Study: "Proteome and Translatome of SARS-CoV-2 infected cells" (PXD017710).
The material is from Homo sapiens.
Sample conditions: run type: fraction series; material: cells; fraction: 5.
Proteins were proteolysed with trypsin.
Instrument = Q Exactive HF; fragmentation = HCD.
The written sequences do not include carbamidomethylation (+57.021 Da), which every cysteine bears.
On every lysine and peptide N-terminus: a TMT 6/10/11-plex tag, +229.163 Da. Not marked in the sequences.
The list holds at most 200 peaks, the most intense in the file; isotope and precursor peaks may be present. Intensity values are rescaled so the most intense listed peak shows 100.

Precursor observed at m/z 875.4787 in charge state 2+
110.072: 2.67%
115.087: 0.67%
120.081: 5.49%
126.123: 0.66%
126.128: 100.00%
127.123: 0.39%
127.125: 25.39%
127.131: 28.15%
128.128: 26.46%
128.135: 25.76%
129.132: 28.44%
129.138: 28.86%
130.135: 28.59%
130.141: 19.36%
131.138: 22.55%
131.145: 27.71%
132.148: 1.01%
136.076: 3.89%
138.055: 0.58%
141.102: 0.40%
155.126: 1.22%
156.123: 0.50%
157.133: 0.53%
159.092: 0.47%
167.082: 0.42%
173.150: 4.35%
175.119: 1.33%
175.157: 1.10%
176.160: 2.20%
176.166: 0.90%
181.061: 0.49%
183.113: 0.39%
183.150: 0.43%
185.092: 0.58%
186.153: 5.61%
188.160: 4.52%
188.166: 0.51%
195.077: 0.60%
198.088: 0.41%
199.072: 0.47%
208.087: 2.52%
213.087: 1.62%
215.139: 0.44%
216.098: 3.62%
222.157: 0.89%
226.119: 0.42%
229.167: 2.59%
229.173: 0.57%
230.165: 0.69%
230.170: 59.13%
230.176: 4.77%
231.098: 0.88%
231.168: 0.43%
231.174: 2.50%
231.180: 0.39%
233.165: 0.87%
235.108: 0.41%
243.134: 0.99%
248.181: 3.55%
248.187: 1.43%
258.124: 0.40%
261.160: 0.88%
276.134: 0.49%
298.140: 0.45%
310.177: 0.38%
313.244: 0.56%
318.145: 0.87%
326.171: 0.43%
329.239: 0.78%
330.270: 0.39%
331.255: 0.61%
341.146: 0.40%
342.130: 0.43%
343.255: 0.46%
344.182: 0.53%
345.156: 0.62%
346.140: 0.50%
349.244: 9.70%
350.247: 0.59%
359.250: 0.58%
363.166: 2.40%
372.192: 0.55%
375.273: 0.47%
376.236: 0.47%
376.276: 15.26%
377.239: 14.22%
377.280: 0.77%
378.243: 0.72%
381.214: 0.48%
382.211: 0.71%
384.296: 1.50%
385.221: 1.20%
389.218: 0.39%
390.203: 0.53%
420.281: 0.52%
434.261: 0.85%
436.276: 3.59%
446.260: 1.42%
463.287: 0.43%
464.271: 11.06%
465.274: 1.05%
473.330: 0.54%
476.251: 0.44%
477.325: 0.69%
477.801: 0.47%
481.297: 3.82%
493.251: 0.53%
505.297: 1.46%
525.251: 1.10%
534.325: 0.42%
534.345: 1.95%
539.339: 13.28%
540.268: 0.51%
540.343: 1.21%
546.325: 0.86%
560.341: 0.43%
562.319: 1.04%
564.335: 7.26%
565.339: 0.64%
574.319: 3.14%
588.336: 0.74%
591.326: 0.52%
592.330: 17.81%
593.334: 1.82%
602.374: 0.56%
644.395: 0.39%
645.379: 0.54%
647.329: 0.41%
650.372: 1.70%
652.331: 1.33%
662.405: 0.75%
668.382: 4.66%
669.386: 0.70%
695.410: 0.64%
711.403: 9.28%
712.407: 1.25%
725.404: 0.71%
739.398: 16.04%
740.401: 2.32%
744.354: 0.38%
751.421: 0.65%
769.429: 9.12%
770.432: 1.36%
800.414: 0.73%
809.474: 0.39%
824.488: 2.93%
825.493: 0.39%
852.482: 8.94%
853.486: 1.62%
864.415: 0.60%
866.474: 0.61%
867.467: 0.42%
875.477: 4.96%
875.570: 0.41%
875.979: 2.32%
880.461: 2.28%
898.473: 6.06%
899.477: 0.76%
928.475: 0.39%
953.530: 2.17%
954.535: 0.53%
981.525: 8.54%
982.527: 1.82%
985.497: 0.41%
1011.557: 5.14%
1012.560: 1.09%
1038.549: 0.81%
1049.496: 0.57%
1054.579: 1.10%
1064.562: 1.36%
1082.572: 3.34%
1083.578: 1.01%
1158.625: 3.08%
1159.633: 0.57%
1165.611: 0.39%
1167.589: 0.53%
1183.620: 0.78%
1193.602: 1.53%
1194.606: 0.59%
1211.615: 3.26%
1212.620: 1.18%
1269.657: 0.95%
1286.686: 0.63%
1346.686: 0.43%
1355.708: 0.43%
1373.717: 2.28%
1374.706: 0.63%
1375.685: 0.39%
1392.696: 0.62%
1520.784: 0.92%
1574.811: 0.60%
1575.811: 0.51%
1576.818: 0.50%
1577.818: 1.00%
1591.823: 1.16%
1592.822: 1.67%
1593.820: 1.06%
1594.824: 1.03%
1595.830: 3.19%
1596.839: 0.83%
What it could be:
#1 FSQFLETEYK: near certain
Chemical formula: C77[13C]8H126N14[15N]2O23
Precursor error: +2.1 ppm
Intensity explained: 86%
Source protein: Glycogen phosphorylase, liver form (PYGL, P06737)
Taxon: Homo sapiens
What each peak is:
376.276	y1
539.339	y2
668.382	y3
769.429	y4
898.473	y5
1011.557	y6
1158.625	y7
1286.686	y8
1373.717	y9
377.239	b1
464.271	b2
592.330	b3
739.398	b4
852.482	b5
981.525	b6
1082.572	b7
1211.615	b8
359.250	y1-NH3
650.372	y3-H2O
751.421	y4-H2O
880.461	y5-H2O
1269.657	y8-NH3
1355.708	y9-H2O
446.260	b2-H2O
574.319	b3-H2O
1064.562	b7-H2O
1193.602	b8-H2O
349.244	a1
436.276	a2
564.335	a3
711.403	a4
824.488	a5
953.530	a6
1054.579	a7
1183.620	a8
866.474	parent-H2O(2+)
875.477	parent(2+)
198.088	int(SQ-H2O)
213.087	int(ET-H2O)
215.139	int(LE-CO)
216.098	int(SQ)
231.098	int(ET)
233.165	int(FL-CO)
243.134	int(LE)
261.160	int(FL)
276.134	int(QF)
326.171	int(LET-H2O)
344.182	int(LET)
345.156	int(SQF-H2O)
363.166	int(SQF)
372.192	int(FLE-H2O)
389.218	int(QFL)
390.203	int(FLE)
476.251	int(SQFL)
120.081	imm. F
136.076	imm. Y
230.170	whole tag
126.123	tag reporter
126.128	tag reporter
127.123	tag reporter
127.125	tag reporter
127.131	tag reporter
128.128	tag reporter
128.135	tag reporter
129.132	tag reporter
129.138	tag reporter
130.135	tag reporter
130.141	tag reporter
131.138	tag reporter
131.145	tag reporter
132.148	tag reporter+i
350.247	a1+i
377.280	y1+i
378.243	b1+i
465.274	b2+i
540.343	y2+i
565.339	a3+i
593.334	b3+i
669.386	y3+i
712.407	a4+i
740.401	b4+i
770.432	y4+i
825.493	a5+i
853.486	b5+i
875.979	parent(2+)+i
899.477	y5+i
954.535	a6+i
982.527	b6+i
1012.560	y6+i
1083.578	b7+i
1159.633	y7+i
1194.606	b8-H2O+i
1212.620	b8+i